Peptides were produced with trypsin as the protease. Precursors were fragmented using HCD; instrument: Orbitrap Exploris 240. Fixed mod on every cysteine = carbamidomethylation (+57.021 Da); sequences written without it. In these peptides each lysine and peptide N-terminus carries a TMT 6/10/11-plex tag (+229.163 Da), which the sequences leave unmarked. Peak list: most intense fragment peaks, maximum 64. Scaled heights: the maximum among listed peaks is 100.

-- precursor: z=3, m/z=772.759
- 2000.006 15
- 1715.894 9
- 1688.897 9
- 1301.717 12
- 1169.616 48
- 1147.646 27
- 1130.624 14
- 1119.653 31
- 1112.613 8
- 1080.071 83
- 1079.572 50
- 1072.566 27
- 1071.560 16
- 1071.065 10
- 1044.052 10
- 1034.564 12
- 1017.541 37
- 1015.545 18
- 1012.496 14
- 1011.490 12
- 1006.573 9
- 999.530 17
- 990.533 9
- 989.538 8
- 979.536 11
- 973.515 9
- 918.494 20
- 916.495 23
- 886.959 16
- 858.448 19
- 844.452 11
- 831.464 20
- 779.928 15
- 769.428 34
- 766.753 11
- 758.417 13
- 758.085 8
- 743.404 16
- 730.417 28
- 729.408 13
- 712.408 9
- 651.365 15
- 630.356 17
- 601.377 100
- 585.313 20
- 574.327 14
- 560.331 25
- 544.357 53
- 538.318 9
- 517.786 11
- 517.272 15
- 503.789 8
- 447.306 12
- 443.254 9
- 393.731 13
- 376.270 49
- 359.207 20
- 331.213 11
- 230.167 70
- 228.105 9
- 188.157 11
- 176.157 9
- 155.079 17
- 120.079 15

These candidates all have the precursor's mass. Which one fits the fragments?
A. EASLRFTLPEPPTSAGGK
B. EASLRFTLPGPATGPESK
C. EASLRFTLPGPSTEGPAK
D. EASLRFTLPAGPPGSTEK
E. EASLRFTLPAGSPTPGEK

C, which is EASLRFTLPGPSTEGPAK.

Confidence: very high, 99%
Explained peaks: 601.38 y_4, 230.17 cleaved tag, 544.36 y_3, 376.27 y_1, 1169.62 y_10, 1017.54 b_7-NH3, 769.43 b_5-NH3, 1119.65 a_8, 730.42 y_5, 1072.57 y_9, 1147.65 b_8, 916.50 b_6-NH3, 831.46 y_6, 918.49 y_7, 359.21 b_1, 585.31 y_10^2+, 858.45 b_14^2+, 1015.55 y_8, 630.36 b_4, 155.08 int PG, 743.40 b_12^2+, 886.96 b_15^2+, 517.27 b_3, 651.37 b_10^2+, 120.08 imm(F), 574.33 b_8^2+, 1130.62 b_8-NH3, 393.73 b_5^2+, 1034.56 b_7, 1301.72 b_10, 447.31 y_2, 517.79 b_7^2+, 766.75 prec-H2O^3+, 979.54 y_17^2+, 331.21 a_1, 712.41 y_5-H2O, 1715.89 b_14, 1006.57 a_7